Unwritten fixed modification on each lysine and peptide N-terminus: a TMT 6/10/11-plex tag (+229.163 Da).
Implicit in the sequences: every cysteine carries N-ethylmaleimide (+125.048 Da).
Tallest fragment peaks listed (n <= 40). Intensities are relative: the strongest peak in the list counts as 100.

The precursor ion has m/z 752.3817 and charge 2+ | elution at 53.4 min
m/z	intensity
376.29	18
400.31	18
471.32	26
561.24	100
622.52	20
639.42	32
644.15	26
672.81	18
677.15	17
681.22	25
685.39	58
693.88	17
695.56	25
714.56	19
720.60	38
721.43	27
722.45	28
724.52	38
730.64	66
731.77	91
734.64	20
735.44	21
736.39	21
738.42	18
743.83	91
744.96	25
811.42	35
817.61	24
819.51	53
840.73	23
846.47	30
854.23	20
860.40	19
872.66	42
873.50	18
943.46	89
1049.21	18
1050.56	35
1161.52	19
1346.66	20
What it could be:
  LGMLSPDGTCR: 99%
Molecular formula: C60[13C]4H107N16[15N]O20S2; Error: +4.3 ppm; Share of listed intensity explained: 27%; Bond coverage: 4 of 10; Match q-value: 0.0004; Source protein: Fatty acid synthase (Fasn, P19096); Residues: 203-213; Measured neutral mass: 1502.749 Da
Fragment matches: b2+ (400.31), y4+ (561.24), b4+ (644.15), p-H2O++ (743.83), y7+ (860.40), b7+ (943.46), y10+ (1161.52)

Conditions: Species sampled: Mus musculus. Protease for the digest: trypsin. Instrument: LTQ Orbitrap Velos; fragmentation: CID. The fragment scans are low resolution (about ±0.5 m/z).